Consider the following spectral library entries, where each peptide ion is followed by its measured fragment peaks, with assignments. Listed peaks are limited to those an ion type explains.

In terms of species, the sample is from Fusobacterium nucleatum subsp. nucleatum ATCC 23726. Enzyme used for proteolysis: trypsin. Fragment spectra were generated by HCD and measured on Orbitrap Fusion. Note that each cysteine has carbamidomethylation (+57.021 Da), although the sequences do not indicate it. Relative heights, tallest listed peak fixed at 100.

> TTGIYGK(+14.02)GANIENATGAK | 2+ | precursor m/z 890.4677
147.113,88 [y1]
185.092,23 [b2-H2O]
200.140,45 [y2-H2O]
203.103,33 [b2]
218.150,43 [y2]
242.114,100 [b3-H2O]
243.134,25 [internal-IE]
260.125,79 [b3]
275.172,98 [y3]
345.214,71 [a4]
356.194,20 [internal-GANI]
363.203,22 [internal-YGK(+14.02)]
373.209,46 [b4]
376.220,93 [y4]
447.258,38 [y5]
561.301,44 [y6]
622.834,23 [y13++]
690.343,42 [y7]
702.861,17 [b14++]
704.369,50 [y14++]
789.420,29 [y16++]
792.428,20 [b8]
839.944,21 [y17++]
863.466,32 [b9]
881.463,26 [precursor-H2O++]
977.508,66 [b10]
1045.533,71 [y11]
1090.583,38 [b11]
1187.645,17 [y12]
1219.636,33 [b12]
1244.660,60 [y13]
1333.678,23 [b13]
1376.712,19 [a14]
1404.722,23 [b14]
1407.727,53 [y14]
Assignment confidence: very likely

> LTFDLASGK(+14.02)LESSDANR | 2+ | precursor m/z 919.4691
175.119,29 [y1]
187.144,27 [a2]
197.129,21 [b2-H2O]
200.140,12 [internal-GK(+14.02)]
215.139,48 [b2]
263.103,18 [internal-FD]
344.198,13 [b3-H2O]
360.200,99 [y3]
364.151,36 [internal-TFD]
477.235,57 [b4]
545.779,14 [y10++]
562.260,12 [y5]
589.295,25 [y11++]
624.814,23 [y12++]
649.292,47 [y6]
681.356,73 [y13++]
738.871,23 [y14++]
778.334,40 [y7]
812.404,41 [y15++]
862.927,32 [y16++]
891.419,61 [y8]
910.465,28 [precursor-H2O++]
1033.528,21 [y9]
1090.550,55 [y10]
1160.563,15 [y11-NH3]
1177.581,100 [y11]
1248.620,90 [y12]
1361.702,24 [y13]
1476.730,18 [y14]
1478.738,23 [b14]
Assignment confidence: very likely

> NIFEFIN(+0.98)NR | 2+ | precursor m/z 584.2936
120.081,29 [F immonium]
158.093,3 [y1-NH3]
175.119,16 [y1]
200.140,84 [a2]
228.135,16 [b2]
249.124,8 [internal-FE-CO]
272.136,11 [y2-NH3]
277.119,11 [internal-FE]
289.163,100 [y2]
375.203,6 [b3]
386.179,3 [y3-H2O]
387.163,5 [y3-NH3]
404.190,18 [y3]
424.189,4 [internal-FEF]
517.274,7 [y4]
651.321,3 [b5]
664.343,15 [y5]
775.376,3 [y6-H2O]
793.386,12 [y6]
940.454,28 [y7]
Assignment confidence: near certain